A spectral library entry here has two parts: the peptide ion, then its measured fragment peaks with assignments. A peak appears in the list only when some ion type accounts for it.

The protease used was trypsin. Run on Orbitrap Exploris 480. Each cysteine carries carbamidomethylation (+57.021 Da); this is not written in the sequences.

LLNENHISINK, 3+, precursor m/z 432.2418
110.071 / 59 <imm H>
129.102 / 100 <y1-H2O>
130.086 / 35 <y1-NH3>
147.113 / 55 <y1>
199.181 / 70 <a2>
227.175 / 10 <b2>
244.130 / 13 <y2-NH3>
261.156 / 34 <y2>
452.226 / 10 <int. NHIS>
461.272 / 41 <y4>
495.195 / 21 <int. NENH>
574.355 / 25 <y5>
711.417 / 23 <y6>
721.360 / 12 <b6>
825.462 / 33 <y7>
1051.515 / 31 <y9-NH3>
1068.542 / 68 <y9>
1181.623 / 26 <y10>
Certainty: 99%

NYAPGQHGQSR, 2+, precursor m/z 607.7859
110.071 / 2 <imm H>
136.075 / 3 <imm Y>
175.119 / 1 <y1>
250.119 / 13 <a2>
261.087 / 2 <b2-NH3>
278.114 / 15 <b2>
283.141 / 1 <int. PGQ>
331.140 / 2 <b3-H2O>
332.125 / 2 <b3-NH3>
349.150 / 8 <b3>
420.199 / 1 <int. PGQH>
425.204 / 1 <y8-NH3²⁺>
447.229 / 4 <y4>
460.722 / 1 <y9-NH3²⁺>
584.290 / 7 <y5>
712.348 / 2 <y6>
769.366 / 6 <y7>
848.414 / 1 <y8-H2O>
849.396 / 3 <y8-NH3>
866.422 / 100 <y8>
937.456 / 25 <y9>
Certainty: 99%

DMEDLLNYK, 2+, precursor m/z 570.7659
129.102 / 32 <y1-H2O>
130.086 / 7 <y1-NH3>
136.076 / 28 <imm Y>
147.113 / 17 <y1>
219.080 / 100 <a2>
247.075 / 22 <b2>
310.176 / 24 <y2>
342.203 / 10 <int. DLL>
358.161 / 11 <int. EDL>
376.118 / 5 <b3>
407.193 / 14 <y3-NH3>
424.219 / 34 <y3>
520.279 / 5 <y4-NH3>
537.304 / 30 <y4>
650.387 / 24 <y5>
765.414 / 49 <y6>
876.447 / 19 <y7-H2O>
894.456 / 78 <y7>
Certainty: 99%

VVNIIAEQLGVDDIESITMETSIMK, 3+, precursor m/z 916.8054
147.113 / 11 <y1>
278.154 / 10 <y2>
313.187 / 32 <b3>
314.172 / 10 <int. IAE>
398.275 / 12 <a4>
426.271 / 27 <b4>
428.216 / 16 <int. EQLG>
478.270 / 12 <y4>
539.358 / 11 <b5>
708.361 / 14 <y6>
839.393 / 29 <y7>
867.494 / 17 <b8>
940.451 / 100 <y8>
980.582 / 17 <b9>
1140.564 / 58 <y10>
1251.593 / 11 <y11-H2O>
1269.604 / 56 <y11>
Certainty: 99%

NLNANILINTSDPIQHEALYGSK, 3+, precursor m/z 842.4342
129.102 / 23 <y1-H2O>
136.076 / 19 <imm Y>
147.113 / 23 <y1>
200.139 / 88 <a2>
228.135 / 65 <b2>
291.167 / 19 <y3>
341.218 / 18 <int. NIL>
342.178 / 22 <b3>
413.215 / 25 <b4>
454.229 / 26 <y4>
904.451 / 34 <y8>
1032.511 / 27 <y9>
1242.646 / 100 <y11>
1444.713 / 38 <y13>
1642.778 / 18 <y15-NH3>
1659.799 / 84 <y15>
1772.897 / 64 <y16>
1868.948 / 18 <y17-NH3>
1885.963 / 75 <y17>
Certainty: 99%

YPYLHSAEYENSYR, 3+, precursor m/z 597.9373
110.071 / 25 <imm H>
112.087 / 6 <imm R-NH3>
136.076 / 100 <imm Y>
157.108 / 6 <y1-H2O>
175.119 / 22 <y1>
223.156 / 14 <int. LH-CO>
233.129 / 13 <a2>
251.151 / 12 <int. LH>
261.124 / 14 <b2>
425.215 / 7 <y3>
511.264 / 6 <int. PYLH>
539.257 / 26 <y4>
668.298 / 25 <y5>
814.873 / 9 <y13²⁺>
831.363 / 26 <y6>
960.408 / 12 <y7>
1031.444 / 22 <y8>
1100.458 / 7 <y9-H2O>
1118.476 / 53 <y9>
1237.520 / 19 <y10-H2O>
1255.528 / 44 <y10>
1368.625 / 9 <y11>
1531.677 / 9 <y12>
1610.715 / 7 <y13-H2O>
Certainty: 99%